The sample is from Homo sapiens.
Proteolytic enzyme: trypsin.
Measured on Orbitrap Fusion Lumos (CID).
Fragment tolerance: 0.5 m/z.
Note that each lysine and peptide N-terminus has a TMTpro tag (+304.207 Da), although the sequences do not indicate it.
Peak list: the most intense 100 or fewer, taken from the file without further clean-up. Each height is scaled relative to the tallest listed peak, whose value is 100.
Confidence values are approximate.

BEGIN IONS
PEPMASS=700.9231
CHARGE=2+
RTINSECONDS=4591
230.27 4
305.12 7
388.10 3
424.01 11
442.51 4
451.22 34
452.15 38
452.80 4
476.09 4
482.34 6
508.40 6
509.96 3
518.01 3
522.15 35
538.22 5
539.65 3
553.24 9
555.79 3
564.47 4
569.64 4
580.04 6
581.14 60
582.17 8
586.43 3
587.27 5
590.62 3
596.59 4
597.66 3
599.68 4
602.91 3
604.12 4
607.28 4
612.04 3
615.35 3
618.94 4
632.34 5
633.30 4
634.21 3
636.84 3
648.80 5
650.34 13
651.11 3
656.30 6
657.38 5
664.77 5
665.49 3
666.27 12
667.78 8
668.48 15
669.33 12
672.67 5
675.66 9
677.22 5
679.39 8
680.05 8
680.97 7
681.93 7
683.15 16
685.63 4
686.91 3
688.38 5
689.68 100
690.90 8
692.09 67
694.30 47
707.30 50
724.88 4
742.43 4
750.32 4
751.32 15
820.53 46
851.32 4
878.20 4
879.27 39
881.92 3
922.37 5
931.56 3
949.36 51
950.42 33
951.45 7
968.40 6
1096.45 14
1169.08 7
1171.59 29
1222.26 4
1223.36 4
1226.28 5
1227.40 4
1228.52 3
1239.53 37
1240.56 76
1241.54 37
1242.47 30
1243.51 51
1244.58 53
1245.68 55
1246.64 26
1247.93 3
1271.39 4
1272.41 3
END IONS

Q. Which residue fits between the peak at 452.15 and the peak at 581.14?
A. A residue mass of 129.04, that of glutamate (E), matches the observed gap of 128.99.

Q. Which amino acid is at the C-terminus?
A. K (lysine).

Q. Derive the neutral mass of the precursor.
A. Mass (neutral) 1399.832 Da, computed as (m/z − 1.00728) × 2.

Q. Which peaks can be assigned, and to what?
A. 451.22 y1 +K; 522.15 y2 +A; 650.34 y3 +Q; 707.30 y4 +G; 820.53 y5 +I; 949.36 y6 +E; 452.15 b1 +F; 581.14 b2 +E; 694.30 b3 +I; 751.32 b4 +G; 879.27 b5 +Q; 632.34 y3-H2O; 553.24 a2; 666.27 a3; 922.37 a6; 692.09 prec-H2O++; 582.17 b2 M+1

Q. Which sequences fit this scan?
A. FEIGQAK, almost certain, 99%

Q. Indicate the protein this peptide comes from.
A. Transketolase-like protein 1 (TKTL1, P51854), residues 461 to 467 (shared; other genes: 1).

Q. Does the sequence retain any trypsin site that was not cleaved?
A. The peptide contains none.

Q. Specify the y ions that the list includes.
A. y1, y2, y3, y4, y5 and y6.